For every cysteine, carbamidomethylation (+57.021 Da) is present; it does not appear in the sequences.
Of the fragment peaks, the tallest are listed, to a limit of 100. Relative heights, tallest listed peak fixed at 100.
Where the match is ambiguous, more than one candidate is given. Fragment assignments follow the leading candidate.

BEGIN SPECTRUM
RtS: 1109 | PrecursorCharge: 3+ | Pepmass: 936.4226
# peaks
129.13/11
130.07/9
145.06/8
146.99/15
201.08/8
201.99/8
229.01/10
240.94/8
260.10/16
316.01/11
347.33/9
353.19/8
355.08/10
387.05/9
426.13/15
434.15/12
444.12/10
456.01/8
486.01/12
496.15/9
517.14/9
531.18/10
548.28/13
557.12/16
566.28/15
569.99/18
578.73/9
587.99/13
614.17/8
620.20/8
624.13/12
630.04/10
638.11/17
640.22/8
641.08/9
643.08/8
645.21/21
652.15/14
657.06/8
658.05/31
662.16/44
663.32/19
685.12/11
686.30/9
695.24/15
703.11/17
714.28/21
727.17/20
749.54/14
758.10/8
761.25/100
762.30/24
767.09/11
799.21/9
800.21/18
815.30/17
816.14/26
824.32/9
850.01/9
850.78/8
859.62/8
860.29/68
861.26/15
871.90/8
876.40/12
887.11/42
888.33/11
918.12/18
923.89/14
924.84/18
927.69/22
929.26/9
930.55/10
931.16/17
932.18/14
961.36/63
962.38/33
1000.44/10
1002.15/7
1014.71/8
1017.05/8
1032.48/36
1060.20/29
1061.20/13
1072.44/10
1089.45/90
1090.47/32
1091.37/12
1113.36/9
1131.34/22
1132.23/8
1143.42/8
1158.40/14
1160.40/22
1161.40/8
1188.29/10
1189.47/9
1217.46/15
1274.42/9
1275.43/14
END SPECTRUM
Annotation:
y1: 146.99
y2: 260.10
y4: 434.15
y5: 548.28
y6: 662.16
y7: 761.25
y8: 860.29
y9: 961.36
y10: 1032.48
y11: 1089.45
y12: 1160.40
y13: 1217.46
b2: 229.01
b4: 486.01
b5: 557.12
b6: 658.05
b8: 816.14
b9: 931.16
b10: 1060.20
b11: 1131.34
b12: 1188.29
b13: 1275.43
b15++: 695.24
b19++: 824.32
b20++: 859.62
b22++: 923.89
y12-NH3: 1143.42
b19-H2O++: 815.30
b17++ or y18++: 767.09
y14 or b29++: 1274.42
y6 iso1: 663.32
y7 iso1: 762.30
y8 iso1: 861.26
y9 iso1: 962.38
b10 iso1: 1061.20
y11 iso1: 1090.47
b11 iso1: 1132.23
b12 iso1: 1189.47
ID: MPPCATSADEAGSGGGSGGAGATVVNNSSLK
How sure: 0.99
Modifications: only the fixed ones
Monoisotopic mass: 2806.2498 Da
Precursor error: -1.4 ppm
Share of listed intensity explained: 56%
Bonds covered: 23 of 30
Observed mass: 2806.246 Da
Order taken from the database: M1-P2, P3-C4, S7-A8, G16-G18

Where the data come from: Organisms in this study: Drosophila melanogaster and Homo sapiens. Experimental condition: strain: S2. Enzyme used for proteolysis: trypsin. The instrument in this experiment was Orbitrap Fusion. Fragment m/z values are accurate only to about 0.5.